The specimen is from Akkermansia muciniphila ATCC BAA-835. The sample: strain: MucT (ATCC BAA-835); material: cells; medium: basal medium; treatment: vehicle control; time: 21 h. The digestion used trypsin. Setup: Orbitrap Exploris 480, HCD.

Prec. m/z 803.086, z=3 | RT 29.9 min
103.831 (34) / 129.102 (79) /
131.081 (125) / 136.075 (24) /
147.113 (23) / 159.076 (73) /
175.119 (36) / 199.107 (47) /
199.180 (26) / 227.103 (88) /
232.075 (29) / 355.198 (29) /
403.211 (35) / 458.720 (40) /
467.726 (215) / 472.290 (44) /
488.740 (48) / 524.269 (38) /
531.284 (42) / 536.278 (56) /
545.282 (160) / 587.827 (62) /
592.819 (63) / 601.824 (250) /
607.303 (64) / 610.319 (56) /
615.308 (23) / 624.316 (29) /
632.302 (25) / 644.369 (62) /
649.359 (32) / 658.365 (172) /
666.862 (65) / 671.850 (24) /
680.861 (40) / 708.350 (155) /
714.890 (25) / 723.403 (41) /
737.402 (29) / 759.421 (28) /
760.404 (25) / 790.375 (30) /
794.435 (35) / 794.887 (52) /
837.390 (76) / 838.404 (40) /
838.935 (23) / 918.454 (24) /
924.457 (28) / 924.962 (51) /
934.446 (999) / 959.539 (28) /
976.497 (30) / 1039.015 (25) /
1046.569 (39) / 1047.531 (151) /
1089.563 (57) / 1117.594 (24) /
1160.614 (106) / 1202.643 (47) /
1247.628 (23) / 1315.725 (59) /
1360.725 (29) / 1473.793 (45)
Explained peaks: 175.12 -> y1 +R, 403.21 -> y3 +PM, 607.30 -> y5 +GF, 708.35 -> y6 +T, 837.39 -> y7 +E, 934.45 -> y8 +P, 467.73 -> y8^2, 1047.53 -> y9 +L, 524.27 -> y9^2, 1160.61 -> y10 +L, 159.08 -> b2 +SA, 790.38 -> b7, 1247.63 -> b11, 624.32 -> b11^2, 680.86 -> b12^2 +L, 1473.79 -> b13 +L, 737.40 -> b13^2, 458.72 -> y8-18^2, 615.31 -> b11-18^2, 671.85 -> b12-18^2, 131.08 -> a2, 199.11 -> int(PE-28), 227.10 -> int(PE), 355.20 -> int(PEK), 632.30 -> int(PEKNY), 760.40 -> int(PEKNYK), 136.08 -> immonium Y
Matches:
  SAPEKNYKDTILLPETGFPMR | confident, 99%
PTMs: none; Chemical formula: C108H171N27O33S; Monoisotopic mass: 2406.2253 Da; Share of listed intensity explained: 57%; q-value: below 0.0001; Protein match: Isoleucine--tRNA ligase (ileS, B2UM84); Organism: Akkermansia muciniphila